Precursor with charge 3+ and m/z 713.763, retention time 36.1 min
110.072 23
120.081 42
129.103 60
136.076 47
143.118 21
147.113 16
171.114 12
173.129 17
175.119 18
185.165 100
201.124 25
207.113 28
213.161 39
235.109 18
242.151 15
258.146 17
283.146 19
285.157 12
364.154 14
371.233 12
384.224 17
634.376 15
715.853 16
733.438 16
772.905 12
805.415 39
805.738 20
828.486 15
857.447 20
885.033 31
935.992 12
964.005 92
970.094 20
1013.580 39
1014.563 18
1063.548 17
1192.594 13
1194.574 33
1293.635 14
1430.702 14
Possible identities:
#1 ISGIIQTTPIKEVIEKIEK | 90%
Bonds covered: 6 of 18
Precursor neutral mass: 2138.267 Da
Marked peaks: 129.10 y1-H2O, 147.11 y1, 173.13 a2, 201.12 b2, 258.15 b3, 371.23 b4, 828.49 y14^2+, 885.03 y15^2+, 970.09 y17^2+, 1013.58 y18^2+

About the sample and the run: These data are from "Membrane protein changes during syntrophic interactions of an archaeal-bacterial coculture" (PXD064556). Species in the dataset: Nitratidesulfovibrio vulgaris str. Hildenborough and Methanococcus maripaludis S2. Recorded for this sample: material: whole cells; medium: CCMA medium, anaerobic, 37 °C; time: stationary phase. The enzyme used for digestion was trypsin. Note that the data were acquired on Orbitrap Exploris 480 with HCD fragmentation.